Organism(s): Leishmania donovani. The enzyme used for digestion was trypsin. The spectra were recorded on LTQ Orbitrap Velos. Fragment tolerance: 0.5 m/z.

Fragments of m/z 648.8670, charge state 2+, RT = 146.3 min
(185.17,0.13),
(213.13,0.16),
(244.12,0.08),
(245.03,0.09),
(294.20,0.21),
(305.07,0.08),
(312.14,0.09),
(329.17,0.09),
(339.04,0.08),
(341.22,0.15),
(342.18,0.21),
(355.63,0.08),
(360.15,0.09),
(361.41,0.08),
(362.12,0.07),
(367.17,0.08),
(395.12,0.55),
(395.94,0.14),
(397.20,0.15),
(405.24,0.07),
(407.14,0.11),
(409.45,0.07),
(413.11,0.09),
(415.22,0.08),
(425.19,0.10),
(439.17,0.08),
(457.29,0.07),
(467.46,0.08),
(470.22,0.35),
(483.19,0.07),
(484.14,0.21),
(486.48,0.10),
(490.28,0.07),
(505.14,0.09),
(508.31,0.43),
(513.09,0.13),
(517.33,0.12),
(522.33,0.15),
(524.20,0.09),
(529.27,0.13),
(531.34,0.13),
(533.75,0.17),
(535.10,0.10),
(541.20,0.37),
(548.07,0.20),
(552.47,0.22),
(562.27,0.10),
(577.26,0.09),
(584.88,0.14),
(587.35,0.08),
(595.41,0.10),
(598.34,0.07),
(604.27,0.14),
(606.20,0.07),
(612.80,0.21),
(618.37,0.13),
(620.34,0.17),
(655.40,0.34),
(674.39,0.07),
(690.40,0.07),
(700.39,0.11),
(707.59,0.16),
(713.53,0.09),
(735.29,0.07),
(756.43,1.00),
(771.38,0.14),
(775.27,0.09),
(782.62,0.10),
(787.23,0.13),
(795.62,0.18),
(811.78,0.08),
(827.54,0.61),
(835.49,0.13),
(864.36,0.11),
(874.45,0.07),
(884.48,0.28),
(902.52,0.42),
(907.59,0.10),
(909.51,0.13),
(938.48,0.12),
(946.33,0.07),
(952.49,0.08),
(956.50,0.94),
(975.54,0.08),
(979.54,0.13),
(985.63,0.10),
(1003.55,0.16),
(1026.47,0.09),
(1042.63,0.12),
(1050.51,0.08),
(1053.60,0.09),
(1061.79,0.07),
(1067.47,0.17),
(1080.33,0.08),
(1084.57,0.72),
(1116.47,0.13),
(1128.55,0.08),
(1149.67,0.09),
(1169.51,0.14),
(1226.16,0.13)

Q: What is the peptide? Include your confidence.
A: VIQEATFLTFK (high)

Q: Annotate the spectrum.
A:
mz,ion
185.17,a2
213.13,b2
294.20,y2
341.22,b3
395.12,y3
395.94,y3 M+1
405.24,y7-H2O++
470.22,b4
490.28,y4-H2O
508.31,y4
541.20,b5
655.40,y5
756.43,y6
771.38,b7-H2O
827.54,y7
874.45,a8
884.48,b8-H2O
902.52,b8
938.48,y8-H2O
956.50,y8
985.63,b9-H2O
1003.55,b9
1084.57,y9

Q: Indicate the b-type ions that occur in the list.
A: b2, b3, b4, b5, b8 and b9.

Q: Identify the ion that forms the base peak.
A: m/z 756.43 is y6: the last 6 residues (TFLTFK), charge 1+.